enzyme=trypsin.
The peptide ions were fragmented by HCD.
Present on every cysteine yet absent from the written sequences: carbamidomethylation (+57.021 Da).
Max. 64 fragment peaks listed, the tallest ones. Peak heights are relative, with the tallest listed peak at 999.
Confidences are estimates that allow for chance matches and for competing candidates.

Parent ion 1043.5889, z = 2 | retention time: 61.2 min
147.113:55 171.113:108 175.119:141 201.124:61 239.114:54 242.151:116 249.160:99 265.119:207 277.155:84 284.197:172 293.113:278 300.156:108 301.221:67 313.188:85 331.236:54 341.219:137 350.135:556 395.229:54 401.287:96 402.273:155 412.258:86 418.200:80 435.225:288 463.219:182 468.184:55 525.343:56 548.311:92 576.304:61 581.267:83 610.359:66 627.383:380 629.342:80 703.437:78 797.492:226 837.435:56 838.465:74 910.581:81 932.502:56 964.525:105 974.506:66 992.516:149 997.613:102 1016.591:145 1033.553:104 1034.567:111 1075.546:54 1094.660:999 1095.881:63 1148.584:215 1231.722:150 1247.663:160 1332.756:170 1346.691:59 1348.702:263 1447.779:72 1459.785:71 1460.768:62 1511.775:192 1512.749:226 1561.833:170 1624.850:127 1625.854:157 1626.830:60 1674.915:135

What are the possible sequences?
VAIQLNDTHPSIGIPELIR - 0.99

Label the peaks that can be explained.
- y1, 175.119
- y3, 401.287
- y5, 627.383
- y7, 797.492
- y8, 910.581
- y9, 997.613
- y10, 1094.660
- y11, 1231.722
- y12, 1332.756
- y13, 1447.779
- y14, 1561.833
- y15, 1674.915
- b2, 171.113
- b3, 284.197
- b4, 412.258
- b5, 525.343
- b9, 992.516
- b13, 1346.691
- b14, 1459.785
- y5-NH3, 610.359
- b4-NH3, 395.229
- b8-H2O, 837.435
- b9-H2O, 974.506
- a9, 964.525
- prec-H2O++, 1034.567
- SI internal, 201.124
- TH internal, 239.114
- IQ internal, 242.151
- AIQ internal, 313.188
- NDTH internal, 468.184
Looks chimeric with: YEGILYTVDTNDSTIALAK, charge 2, m/z 1044.03; its peaks: y1 147.113, b2 293.113, y3 331.236, b3 350.135, y4 402.273, b4 463.219, b5 576.304, y7 703.437, y9 932.502, y10 1033.553, y11 1148.584, y13 1348.702, y15 1624.850